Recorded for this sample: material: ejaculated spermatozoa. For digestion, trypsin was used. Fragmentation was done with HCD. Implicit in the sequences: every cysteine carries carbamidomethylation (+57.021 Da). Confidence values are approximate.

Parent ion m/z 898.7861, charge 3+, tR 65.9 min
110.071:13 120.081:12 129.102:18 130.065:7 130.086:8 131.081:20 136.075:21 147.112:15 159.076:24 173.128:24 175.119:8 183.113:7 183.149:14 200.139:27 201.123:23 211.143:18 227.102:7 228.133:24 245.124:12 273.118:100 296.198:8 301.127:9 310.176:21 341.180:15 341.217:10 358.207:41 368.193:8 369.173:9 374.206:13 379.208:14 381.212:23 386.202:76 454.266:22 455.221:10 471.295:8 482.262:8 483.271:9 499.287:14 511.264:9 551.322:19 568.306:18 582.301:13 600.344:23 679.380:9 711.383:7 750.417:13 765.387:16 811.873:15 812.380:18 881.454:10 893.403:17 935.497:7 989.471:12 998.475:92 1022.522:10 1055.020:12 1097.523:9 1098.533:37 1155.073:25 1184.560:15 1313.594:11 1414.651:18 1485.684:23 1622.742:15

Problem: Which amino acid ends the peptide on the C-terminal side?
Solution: The residue is lysine (K).

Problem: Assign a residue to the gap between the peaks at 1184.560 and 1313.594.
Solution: A difference of 129.034 is observed; it matches glutamate (E), residue mass 129.043.

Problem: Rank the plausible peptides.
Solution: {"SANLISIPIYHATESSEMAQGLAYK": "secure"}

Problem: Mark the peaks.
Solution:
imm. H	110.071
y1-H2O	129.102
y1-NH3	130.086
a2	131.081
imm. Y	136.075
y1	147.112
b2	159.076
int(IS-CO)	173.128
int(IS-H2O)	183.113
int(IP-CO)	183.149
int(NL-CO)	200.139
int(IS)	201.123
int(IP)	211.143
int(NL)	228.133
a3	245.124
b3	273.118
int(YH)	301.127
y2	310.176
int(NLI)	341.217
a4	358.207
b4-H2O	368.193
b4-NH3	369.173
int(PIY)	374.206
y3	381.212
b4	386.202
a5	471.295
b5-NH3	482.262
b5	499.287
int(PIYH)	511.264
y5	551.322
b6-H2O	568.306
int(PIYHA)	582.301
y6	679.380
y7	750.417
y15++	811.873
y15++ isotope	812.380
y8	881.454
y16++	893.403
y18-H2O++	989.471
y18++	998.475
y19++	1055.020
y10	1097.523
y20++	1098.533
y21++	1155.073
y11	1184.560
y12	1313.594
y13	1414.651
y14	1485.684
y15	1622.742

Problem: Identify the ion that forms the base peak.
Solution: The peak at m/z 273.118 is the ion b3, which here means the first 3 residues (SAN), charge 1+.

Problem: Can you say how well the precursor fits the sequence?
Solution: Computed m/z 898.7863, giving -0.2 ppm error.

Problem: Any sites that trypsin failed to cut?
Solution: The peptide contains none.

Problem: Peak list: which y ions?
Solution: y1, y2, y3, y5, y6, y7, y8, y10, y11, y12, y13, y14, y15, y16, y18, y19, y20 and y21.